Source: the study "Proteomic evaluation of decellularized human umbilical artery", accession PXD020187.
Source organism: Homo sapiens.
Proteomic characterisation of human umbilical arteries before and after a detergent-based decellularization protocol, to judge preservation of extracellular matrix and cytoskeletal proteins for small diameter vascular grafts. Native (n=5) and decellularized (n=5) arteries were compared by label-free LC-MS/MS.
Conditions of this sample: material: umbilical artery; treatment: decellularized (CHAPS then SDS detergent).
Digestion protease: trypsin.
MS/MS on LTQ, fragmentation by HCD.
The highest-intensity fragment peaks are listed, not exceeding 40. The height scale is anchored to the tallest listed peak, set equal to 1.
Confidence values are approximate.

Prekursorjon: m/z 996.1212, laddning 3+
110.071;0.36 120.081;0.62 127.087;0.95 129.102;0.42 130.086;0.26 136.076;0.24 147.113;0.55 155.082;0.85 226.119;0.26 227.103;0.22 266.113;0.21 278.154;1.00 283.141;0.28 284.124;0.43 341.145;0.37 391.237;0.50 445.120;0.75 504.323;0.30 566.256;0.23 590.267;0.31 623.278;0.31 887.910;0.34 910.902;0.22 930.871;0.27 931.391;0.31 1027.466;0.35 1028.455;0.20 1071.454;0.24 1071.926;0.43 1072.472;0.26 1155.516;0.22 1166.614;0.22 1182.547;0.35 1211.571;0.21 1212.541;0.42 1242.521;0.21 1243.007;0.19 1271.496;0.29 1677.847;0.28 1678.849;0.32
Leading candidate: GPEGPQGPP(ox)GHQGP(ox)P(ox)GP(ox)DEC(cam)EILDIIMK
Assignment confidence: very low
Measured neutral mass: 2985.342 Da
Explained peaks:
- 110.071: immonium H
- 127.087: a2
- 129.102: y1-H2O
- 130.086: y1-NH3
- 147.113: y1
- 155.082: b2
- 226.119: internal PQ
- 227.103: internal PE
- 266.113: b3-H2O
- 278.154: y2
- 283.141: internal GPQ
- 284.124: b3
- 341.145: b4
- 391.237: y3
- 504.323: y4
- 566.256: b6
- 590.267: internal PP(ox)GHQG
- 623.278: b7
- 887.910: y15++
- 1027.466: b11
- 1028.455: b11 isotope
- 1155.516: b12
- 1182.547: y21++
- 1212.541: b13